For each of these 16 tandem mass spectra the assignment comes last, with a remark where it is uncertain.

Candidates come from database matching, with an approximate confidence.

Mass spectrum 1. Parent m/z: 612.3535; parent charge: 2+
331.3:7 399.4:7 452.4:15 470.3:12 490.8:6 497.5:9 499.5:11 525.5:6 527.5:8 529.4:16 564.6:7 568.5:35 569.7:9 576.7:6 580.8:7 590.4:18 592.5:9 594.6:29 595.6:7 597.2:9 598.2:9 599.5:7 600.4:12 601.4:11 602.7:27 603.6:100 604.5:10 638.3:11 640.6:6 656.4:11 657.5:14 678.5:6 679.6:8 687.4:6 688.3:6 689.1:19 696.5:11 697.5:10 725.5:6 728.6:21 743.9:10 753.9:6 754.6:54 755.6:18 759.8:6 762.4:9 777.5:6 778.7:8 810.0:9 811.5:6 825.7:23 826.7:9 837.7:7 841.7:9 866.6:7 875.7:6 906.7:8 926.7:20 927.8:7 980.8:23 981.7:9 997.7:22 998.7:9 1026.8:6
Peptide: LLATAGEPINPK (0.99)
Peak assignments:
399.4 b4
452.4 b5-H2O
470.3 b5
499.5 y10²⁺ or a6
527.5 b6
568.5 y5
569.7 y5 isotope
603.6 parent-H2O²⁺
656.4 b7
679.6 y6-H2O
697.5 y6
754.6 y7
755.6 y7 isotope
825.7 y8
826.7 y8 isotope
866.6 b9
926.7 y9
927.8 y9 isotope
980.8 b10
981.7 b10 isotope
997.7 y10
998.7 y10 isotope

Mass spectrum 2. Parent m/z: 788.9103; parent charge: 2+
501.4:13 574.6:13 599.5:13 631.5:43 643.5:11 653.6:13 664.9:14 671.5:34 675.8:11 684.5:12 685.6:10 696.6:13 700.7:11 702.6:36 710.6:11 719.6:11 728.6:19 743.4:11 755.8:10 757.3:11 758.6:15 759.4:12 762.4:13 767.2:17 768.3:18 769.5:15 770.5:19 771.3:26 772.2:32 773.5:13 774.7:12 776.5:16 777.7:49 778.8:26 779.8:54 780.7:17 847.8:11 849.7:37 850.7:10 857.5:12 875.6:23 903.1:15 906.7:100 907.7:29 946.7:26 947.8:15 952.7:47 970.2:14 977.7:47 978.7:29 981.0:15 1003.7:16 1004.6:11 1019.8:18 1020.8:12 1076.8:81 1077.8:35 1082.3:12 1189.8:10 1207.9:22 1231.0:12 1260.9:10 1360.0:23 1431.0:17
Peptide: AGVAAMGLGFAGGEAVAK (0.99)
Peak assignments:
501.4 b6
574.6 y6
631.5 y7
643.5 a8
653.6 b8-H2O
671.5 b8
675.8 y15²⁺
702.6 y8
710.6 b9-H2O
728.6 b9
779.8 parent-H2O²⁺
849.7 y9
850.7 y9 isotope
875.6 b10
906.7 y10
907.7 y10 isotope
946.7 b11
947.8 b11 isotope
1003.7 b12
1004.6 b12 isotope
1019.8 y11
1020.8 y11 isotope
1076.8 y12
1077.8 y12 isotope
1189.8 b14
1207.9 y13
1260.9 b15 or y14-H2O
1360.0 b16
1431.0 b17 or y16-H2O

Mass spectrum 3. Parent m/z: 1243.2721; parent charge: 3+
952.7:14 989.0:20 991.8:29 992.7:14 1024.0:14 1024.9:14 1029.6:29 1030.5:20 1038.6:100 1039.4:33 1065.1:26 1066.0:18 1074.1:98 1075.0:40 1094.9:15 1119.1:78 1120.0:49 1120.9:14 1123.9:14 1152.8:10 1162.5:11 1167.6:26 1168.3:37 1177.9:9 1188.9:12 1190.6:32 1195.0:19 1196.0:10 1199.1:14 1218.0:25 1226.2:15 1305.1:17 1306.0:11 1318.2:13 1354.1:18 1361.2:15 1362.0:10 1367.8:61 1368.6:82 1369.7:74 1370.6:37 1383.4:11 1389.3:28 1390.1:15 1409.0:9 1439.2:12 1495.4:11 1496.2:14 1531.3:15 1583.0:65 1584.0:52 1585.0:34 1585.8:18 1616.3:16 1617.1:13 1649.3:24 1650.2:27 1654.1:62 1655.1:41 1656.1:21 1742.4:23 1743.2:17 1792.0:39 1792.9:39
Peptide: DLPTAGLANVAATVM[+15.9949]NLHGLVAPSDYEPSM[+15.9949]VEWVQ (0.90)
Peak assignments:
952.7 b10
989.0 b20²⁺
991.8 y8
992.7 y8 isotope
1024.0 b11
1094.9 b12
1177.9 b13-H2O
1218.0 y21²⁺
1305.1 b26²⁺
1409.0 b28-H2O²⁺
1495.4 y27²⁺
1583.0 y13
1584.0 y13 isotope
1616.3 y30²⁺
1654.1 y14
1655.1 y14 isotope

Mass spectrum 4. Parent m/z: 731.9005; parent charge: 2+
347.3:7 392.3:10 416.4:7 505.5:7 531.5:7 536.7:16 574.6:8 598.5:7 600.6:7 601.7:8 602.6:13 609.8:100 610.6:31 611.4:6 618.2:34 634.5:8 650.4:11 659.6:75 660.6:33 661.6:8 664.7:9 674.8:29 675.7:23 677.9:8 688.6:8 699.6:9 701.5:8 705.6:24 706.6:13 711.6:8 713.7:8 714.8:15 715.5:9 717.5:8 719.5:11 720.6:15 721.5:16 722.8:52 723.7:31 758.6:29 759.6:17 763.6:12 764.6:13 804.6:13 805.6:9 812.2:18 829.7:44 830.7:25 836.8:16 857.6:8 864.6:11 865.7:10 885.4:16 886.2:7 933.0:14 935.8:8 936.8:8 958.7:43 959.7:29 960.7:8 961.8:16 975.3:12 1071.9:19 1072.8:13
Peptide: DLYLEAVGADLKR (0.99)
Peak assignments:
392.3 b3
416.4 y3
505.5 b4
531.5 y4
536.7 y10²⁺
602.6 y5
618.2 y11²⁺
634.5 b5
659.6 y6
660.6 y6 isotope
705.6 b6
706.6 b6 isotope
722.8 parent-H2O²⁺
758.6 y7
759.6 y7 isotope
804.6 b7
805.6 b7 isotope
829.7 y8
830.7 y8 isotope
958.7 y9
959.7 y9 isotope
1071.9 y10
1072.8 y10 isotope

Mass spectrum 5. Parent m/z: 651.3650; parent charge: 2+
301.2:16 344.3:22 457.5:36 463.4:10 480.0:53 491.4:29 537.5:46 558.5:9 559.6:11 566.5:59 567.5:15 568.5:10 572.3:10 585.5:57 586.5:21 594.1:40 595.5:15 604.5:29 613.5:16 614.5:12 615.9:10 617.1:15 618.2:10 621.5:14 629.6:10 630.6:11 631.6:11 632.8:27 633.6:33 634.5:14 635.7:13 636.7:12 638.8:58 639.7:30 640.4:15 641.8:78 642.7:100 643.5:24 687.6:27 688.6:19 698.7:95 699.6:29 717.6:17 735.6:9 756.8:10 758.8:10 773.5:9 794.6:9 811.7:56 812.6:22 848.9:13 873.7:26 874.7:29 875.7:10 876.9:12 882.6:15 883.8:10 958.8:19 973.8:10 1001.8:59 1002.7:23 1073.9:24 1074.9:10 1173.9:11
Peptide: DIDFLLQRPGK (0.99)
Peak assignments:
301.2 y3
344.3 b3
457.5 y4
463.4 a4
480.0 y8²⁺
491.4 b4
537.5 y9²⁺
585.5 y5
594.1 y10²⁺
604.5 b5
642.7 parent-H2O²⁺
698.7 y6
699.6 y6 isotope
717.6 b6
794.6 y7-NH3
811.7 y7
812.6 y7 isotope
958.8 y8
1001.8 b8
1002.7 b8 isotope
1073.9 y9
1074.9 y9 isotope

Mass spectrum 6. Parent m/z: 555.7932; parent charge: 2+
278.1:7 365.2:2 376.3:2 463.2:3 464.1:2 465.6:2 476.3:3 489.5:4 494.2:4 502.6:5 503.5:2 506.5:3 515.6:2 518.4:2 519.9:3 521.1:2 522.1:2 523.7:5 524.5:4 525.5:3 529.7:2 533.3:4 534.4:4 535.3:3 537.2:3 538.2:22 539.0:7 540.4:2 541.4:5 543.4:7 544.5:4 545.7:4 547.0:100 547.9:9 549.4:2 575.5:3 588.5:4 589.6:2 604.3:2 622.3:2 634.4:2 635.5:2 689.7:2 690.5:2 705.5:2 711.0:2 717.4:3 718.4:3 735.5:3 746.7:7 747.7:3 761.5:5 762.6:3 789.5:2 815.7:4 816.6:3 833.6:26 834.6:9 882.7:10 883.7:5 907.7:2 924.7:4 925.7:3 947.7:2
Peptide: YNSGTVIATGK (0.99)
Peak assignments:
278.1 b2
376.3 y4
489.5 y5
506.5 b5-NH3
547.0 parent-H2O²⁺
588.5 y6
589.6 y6 isotope
735.5 b7
746.7 y8
747.7 y8 isotope
833.6 y9
834.6 y9 isotope

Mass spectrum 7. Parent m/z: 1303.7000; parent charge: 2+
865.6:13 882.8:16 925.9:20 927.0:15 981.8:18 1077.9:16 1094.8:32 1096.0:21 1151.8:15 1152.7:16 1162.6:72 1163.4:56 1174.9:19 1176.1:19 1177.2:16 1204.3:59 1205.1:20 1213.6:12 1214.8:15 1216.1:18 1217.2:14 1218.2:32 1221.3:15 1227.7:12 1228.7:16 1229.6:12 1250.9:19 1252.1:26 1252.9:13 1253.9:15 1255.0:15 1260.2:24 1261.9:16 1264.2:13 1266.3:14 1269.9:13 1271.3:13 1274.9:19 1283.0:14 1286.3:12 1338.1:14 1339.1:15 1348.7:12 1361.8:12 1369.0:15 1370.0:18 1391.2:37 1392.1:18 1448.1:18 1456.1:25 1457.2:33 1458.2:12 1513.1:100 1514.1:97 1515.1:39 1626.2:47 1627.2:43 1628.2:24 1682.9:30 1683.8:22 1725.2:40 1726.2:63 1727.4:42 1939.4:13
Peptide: VTPEELNVVIGSDLEVLEVTEPPK (0.90)
Peak assignments:
865.6 b8-NH3
882.8 b8
981.8 b9
1077.9 b10-NH3
1094.8 b10
1151.8 b11
1253.9 y11
1369.0 y12
1456.1 y13
1513.1 y14
1514.1 y14 isotope
1626.2 y15
1627.2 y15 isotope
1725.2 y16

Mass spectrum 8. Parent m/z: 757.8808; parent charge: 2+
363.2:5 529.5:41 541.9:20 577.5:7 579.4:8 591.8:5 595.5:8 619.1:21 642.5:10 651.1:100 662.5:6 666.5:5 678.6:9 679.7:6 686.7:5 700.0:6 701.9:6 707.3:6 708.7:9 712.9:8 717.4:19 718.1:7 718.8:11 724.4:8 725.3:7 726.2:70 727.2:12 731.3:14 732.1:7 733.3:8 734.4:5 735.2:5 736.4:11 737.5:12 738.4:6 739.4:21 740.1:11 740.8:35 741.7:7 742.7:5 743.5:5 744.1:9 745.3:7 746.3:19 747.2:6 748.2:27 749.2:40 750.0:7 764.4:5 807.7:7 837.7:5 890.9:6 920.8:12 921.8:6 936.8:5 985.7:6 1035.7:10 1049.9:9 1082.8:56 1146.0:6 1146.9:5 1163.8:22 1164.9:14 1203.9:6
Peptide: TLHNELEVVEGM[+15.9949]K (0.99)
Peak assignments:
577.5 b5-H2O
579.4 y5
595.5 b5
651.1 y11²⁺
678.6 y6
708.7 b6
749.2 parent-H2O²⁺
807.7 y7
837.7 b7
920.8 y8
921.8 y8 isotope
936.8 b8
1035.7 b9
1163.8 y10
1203.9 b11-H2O

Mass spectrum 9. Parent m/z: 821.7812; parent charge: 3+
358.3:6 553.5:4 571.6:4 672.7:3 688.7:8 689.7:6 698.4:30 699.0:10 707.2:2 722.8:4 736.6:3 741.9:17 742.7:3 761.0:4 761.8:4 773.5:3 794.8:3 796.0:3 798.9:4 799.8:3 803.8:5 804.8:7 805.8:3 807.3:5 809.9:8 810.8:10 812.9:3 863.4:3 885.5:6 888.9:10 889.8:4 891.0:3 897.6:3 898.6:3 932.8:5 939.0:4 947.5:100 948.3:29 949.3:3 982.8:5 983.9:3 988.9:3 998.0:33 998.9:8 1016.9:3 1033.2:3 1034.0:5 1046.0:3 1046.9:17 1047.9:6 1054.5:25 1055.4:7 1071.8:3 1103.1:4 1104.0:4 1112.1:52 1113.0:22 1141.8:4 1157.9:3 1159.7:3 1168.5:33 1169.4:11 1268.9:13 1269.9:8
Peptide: KIDLTPAQDALRPLQDAANSVAR (0.99)
Peak assignments:
741.9 y14²⁺ or y21³⁺
798.9 y15²⁺
888.9 b16²⁺
947.5 y18²⁺
998.0 y19²⁺
1054.5 y20²⁺
1112.1 y21²⁺
1168.5 y22²⁺

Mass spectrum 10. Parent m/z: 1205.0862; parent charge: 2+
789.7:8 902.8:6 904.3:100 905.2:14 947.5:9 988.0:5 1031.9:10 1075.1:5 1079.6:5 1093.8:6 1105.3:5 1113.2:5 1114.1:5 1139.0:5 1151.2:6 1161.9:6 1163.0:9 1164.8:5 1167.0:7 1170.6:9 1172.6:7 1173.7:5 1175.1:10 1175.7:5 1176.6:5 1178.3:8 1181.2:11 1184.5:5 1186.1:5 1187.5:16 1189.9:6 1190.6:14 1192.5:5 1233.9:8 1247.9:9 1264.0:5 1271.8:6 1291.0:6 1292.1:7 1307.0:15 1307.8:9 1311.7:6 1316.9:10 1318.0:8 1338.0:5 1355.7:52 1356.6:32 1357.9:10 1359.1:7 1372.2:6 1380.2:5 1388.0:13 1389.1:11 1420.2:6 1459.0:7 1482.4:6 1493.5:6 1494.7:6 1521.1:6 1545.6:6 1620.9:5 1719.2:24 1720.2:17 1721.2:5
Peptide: LAIDDYPYAADGLEIWDAIER (0.90)
Peak assignments:
789.7 y6
902.8 y7
1031.9 y8
1093.8 b10
1190.6 b11-H2O
1247.9 b12-H2O
1316.9 y11
1318.0 y11 isotope
1388.0 y12
1389.1 y12 isotope
1459.0 y13
1719.2 y15
1720.2 y15 isotope

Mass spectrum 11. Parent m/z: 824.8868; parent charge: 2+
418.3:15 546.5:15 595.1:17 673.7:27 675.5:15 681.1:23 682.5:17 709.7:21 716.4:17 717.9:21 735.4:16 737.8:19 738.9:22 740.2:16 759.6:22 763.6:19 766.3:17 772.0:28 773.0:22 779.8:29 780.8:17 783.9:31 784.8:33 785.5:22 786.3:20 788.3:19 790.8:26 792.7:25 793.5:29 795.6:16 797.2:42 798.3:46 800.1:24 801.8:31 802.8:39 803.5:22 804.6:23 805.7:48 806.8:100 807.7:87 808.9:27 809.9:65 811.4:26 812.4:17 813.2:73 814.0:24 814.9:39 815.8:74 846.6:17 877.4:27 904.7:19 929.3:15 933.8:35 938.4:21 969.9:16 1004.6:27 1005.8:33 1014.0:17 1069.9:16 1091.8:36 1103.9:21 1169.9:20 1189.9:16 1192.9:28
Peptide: DVAGNTSASSNVQGWR (0.99)
Peak assignments:
418.3 y3
546.5 y4
716.4 b8
759.6 y6
785.5 b9-H2O
815.8 parent-H2O²⁺
846.6 y7
933.8 y8
1004.6 y9 or b11
1091.8 y10
1103.9 b12
1192.9 y11

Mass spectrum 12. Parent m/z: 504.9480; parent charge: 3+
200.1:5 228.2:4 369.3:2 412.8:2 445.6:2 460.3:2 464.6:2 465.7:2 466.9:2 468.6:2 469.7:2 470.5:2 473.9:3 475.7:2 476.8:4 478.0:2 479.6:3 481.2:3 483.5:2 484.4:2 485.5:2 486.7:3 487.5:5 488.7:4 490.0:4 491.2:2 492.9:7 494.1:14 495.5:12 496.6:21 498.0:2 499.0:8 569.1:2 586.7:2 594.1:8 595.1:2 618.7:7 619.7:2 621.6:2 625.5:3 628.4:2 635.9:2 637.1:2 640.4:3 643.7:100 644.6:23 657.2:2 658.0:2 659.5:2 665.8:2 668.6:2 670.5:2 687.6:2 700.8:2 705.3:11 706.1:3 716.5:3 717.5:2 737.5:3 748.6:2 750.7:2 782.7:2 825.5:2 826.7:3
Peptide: NIVEEIKPEQVSK (0.80)
Peak assignments:
200.1 a2
228.2 b2
499.0 parent-H2O³⁺
640.4 b11²⁺
643.7 y11²⁺
826.7 b7

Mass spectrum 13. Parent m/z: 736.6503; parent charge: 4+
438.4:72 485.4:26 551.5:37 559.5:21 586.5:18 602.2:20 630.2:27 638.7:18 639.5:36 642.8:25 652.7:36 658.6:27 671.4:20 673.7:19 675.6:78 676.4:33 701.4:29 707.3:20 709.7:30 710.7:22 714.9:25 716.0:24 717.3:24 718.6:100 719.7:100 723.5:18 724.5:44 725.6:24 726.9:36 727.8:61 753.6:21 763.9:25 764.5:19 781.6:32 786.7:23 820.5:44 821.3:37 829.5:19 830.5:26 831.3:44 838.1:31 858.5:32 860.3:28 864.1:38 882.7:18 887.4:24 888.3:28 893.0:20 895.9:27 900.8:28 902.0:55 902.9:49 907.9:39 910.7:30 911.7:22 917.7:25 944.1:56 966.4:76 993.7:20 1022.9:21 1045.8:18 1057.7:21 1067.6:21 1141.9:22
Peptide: ELLFTAPGALQYLSGVILFEETLYQK (0.99)
Peak assignments:
438.4 y3
551.5 y4
642.8 y10²⁺
652.7 y5
675.6 b6
676.4 b6 isotope
709.7 b13²⁺
781.6 y6
820.5 y14²⁺
831.3 b16²⁺
882.7 b9-H2O
900.8 b9
902.0 y15²⁺
910.7 y7
911.7 y7 isotope
944.1 b18²⁺
966.4 y16²⁺
1022.9 y17²⁺
1057.7 y8
1141.9 b11

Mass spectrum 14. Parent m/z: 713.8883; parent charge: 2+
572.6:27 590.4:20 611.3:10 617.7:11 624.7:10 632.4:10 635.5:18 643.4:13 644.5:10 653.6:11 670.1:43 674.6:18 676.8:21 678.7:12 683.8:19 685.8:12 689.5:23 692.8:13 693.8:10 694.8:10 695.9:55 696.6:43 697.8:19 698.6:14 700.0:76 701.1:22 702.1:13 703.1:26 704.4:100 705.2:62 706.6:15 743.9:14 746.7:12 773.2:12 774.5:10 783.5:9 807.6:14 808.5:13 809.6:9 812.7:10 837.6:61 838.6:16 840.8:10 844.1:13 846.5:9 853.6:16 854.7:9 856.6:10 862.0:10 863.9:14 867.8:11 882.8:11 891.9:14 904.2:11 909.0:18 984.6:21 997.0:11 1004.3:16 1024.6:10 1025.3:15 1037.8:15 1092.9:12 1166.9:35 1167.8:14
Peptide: FLETVMAFLLDK (0.90)
Peak assignments:
572.6 b5-H2O
590.4 b5
635.5 y5
706.6 y6
774.5 b7-H2O
837.6 y7
838.6 y7 isotope
1037.8 y9
1166.9 y10
1167.8 y10 isotope

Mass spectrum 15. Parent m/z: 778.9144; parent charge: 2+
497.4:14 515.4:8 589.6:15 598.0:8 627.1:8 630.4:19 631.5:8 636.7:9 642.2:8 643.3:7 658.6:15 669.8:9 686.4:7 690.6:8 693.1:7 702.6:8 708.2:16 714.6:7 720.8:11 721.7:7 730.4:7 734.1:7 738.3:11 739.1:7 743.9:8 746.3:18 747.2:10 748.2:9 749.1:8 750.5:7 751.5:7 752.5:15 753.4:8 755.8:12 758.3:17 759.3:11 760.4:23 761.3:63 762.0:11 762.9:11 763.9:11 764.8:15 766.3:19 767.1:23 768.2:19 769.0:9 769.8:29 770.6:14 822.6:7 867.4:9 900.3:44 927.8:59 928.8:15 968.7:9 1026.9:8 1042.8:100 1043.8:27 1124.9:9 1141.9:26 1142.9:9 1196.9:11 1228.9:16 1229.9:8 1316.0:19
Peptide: AAVSSVDPQLEVVDK (0.99)
Peak assignments:
497.4 b6-H2O
515.4 b6
589.6 y5
630.4 b7
631.5 b7 isotope
658.6 y12²⁺
702.6 y6
708.2 y13²⁺
743.9 y14²⁺
927.8 y8
928.8 y8 isotope
968.7 b10
1042.8 y9
1043.8 y9 isotope
1141.9 y10
1142.9 y10 isotope
1196.9 b12
1228.9 y11
1229.9 y11 isotope
1316.0 y12

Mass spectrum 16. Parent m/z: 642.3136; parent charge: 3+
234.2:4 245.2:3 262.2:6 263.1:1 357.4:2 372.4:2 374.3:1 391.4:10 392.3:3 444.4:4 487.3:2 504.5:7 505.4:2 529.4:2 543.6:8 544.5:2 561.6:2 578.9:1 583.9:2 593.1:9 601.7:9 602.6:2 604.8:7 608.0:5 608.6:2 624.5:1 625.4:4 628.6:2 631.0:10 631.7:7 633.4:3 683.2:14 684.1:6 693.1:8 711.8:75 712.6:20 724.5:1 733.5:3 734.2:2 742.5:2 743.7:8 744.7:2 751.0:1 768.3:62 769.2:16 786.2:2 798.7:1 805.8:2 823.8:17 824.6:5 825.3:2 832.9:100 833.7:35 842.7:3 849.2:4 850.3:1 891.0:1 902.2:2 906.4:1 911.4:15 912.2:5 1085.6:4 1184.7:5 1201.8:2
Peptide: NFELGYPYMVEAGVAHK (0.90)
Peak assignments:
234.2 a2
245.2 b2-NH3
262.2 b2
391.4 b3
392.3 b3 isotope
504.5 b4
505.4 b4 isotope
561.6 b5
601.7 y11²⁺
608.0 b10²⁺
683.2 y12²⁺
711.8 y13²⁺ or y7
768.3 y14²⁺
786.2 b14²⁺
823.8 y15-H2O²⁺
832.9 y15²⁺
1184.7 y11-NH3
1201.8 y11

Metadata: Origin (species): Selaginella moellendorffii. Enzyme: trypsin. Note that the instrument was Orbitrap Fusion Lumos. Fragment tolerance: 0.5 m/z.